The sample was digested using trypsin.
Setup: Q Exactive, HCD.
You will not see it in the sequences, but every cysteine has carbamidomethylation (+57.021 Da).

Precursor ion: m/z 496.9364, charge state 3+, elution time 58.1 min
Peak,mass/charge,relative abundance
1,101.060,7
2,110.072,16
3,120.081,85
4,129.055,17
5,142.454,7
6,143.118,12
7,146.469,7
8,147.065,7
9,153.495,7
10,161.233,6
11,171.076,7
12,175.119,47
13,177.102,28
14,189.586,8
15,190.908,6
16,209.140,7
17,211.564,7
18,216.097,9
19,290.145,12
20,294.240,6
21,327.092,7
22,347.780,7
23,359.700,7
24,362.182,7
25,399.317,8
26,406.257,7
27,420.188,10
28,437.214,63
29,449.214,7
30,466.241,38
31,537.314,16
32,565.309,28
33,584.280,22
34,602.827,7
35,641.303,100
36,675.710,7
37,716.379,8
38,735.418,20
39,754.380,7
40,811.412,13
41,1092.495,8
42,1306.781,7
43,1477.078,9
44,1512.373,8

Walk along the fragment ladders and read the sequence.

Neutral precursor mass: 1487.787 Da, from m/z 496.9364 at charge 3+.

y ladder (C-terminus first), start = water + proton (19.018):
y1 175.119: +156.101 = R
y2 290.145: +115.026 = D
y3 437.214: +147.069 = F
y4 584.280: +147.066 = F
y5 641.303: +57.023 = G
y6 754.380: +113.077 = L/I
y7 811.412: +57.032 = G
Interval from the last y ion to the full peptide (MH+): 677.38 = residues not identified by this step

b fragments, read from the N-terminus, starting with one proton (1.007):
b2 216.097: +215.090 = possibly N + T, or Q + S (order not shown)
b4 466.241: +250.144 = possibly H + L/I (order not shown)
b5 565.309: +99.068 = V
b7 735.418: +170.109 = possibly A + V, or G + L/I (order not shown)

Joining the ladders at b 565.309 and y 811.412: 113.08 = L/I

That gives [gap 215.090][gap 250.144]VLGLGFFDR; these steps do not settle the rest. Read L as L or I.

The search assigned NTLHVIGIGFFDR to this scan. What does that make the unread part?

215.090 Da is NT, whose residues add up to 215.091.
250.144 Da is LH, whose residues add up to 250.143.
Calculated mass 1487.788 Da; observed 1487.787 Da.

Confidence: 99%
Peak assignments: {"y5": 641.303, "immonium F": 120.081, "y3": 437.214, "y1": 175.119, "b4": 466.241, "b5": 565.309, "y4": 584.280, "b7": 735.418, "immonium H": 110.072, "a5": 537.314, "y7": 811.412, "y2": 290.145, "y3-NH3": 420.188, "b2": 216.097, "b4-NH3": 449.214, "b7-NH3^2+": 359.700, "y6": 754.380}